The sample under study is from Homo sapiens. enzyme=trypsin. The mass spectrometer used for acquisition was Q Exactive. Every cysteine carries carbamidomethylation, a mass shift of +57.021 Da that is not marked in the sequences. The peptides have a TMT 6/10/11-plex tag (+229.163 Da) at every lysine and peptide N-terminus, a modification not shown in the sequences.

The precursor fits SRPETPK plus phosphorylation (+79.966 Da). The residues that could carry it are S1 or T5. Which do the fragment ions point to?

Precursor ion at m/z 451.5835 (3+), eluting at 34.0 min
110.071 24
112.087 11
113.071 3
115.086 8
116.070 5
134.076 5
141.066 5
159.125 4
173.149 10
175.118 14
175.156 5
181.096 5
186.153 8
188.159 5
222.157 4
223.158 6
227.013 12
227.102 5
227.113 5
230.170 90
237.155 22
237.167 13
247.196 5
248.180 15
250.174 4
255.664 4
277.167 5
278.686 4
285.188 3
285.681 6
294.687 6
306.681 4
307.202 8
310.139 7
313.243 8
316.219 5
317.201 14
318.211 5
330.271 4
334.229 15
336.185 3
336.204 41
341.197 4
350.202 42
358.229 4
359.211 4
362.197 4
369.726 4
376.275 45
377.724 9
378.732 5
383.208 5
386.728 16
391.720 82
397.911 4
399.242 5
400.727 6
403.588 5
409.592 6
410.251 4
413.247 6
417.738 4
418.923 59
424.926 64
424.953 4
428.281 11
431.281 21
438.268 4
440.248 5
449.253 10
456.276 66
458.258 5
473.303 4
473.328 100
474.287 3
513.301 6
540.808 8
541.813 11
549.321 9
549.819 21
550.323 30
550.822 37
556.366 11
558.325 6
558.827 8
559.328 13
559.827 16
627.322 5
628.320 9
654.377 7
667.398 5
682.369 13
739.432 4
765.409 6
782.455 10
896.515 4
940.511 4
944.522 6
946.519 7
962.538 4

It sits on T5: SRPET(+79.97)PK. b2 2+ at 237.155, b1 at 317.201 and b4 2+ at 350.202 can be matched with the modification on T5, but not with it on S1.

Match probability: 99%
Assigned peaks: 376.275 -> y1; 473.328 -> y2; 237.167 -> y2 2+; 317.201 -> b1; 473.303 -> b2; 237.155 -> b2 2+; 285.681 -> b3 2+; 350.202 -> b4 2+; 556.366 -> y3-H3PO4; 278.686 -> y3-H3PO4 2+; 782.455 -> y5-H3PO4; 456.276 -> b2-NH3; 277.167 -> b3-NH3 2+; 682.369 -> b4-NH3; 341.197 -> b4-H2O 2+; 391.720 -> b5-H3PO4 2+; 440.248 -> b6-H3PO4 2+; 418.923 -> precursor-H3PO4 3+; 112.087 -> imm(R-NH3); 230.170 -> tag ion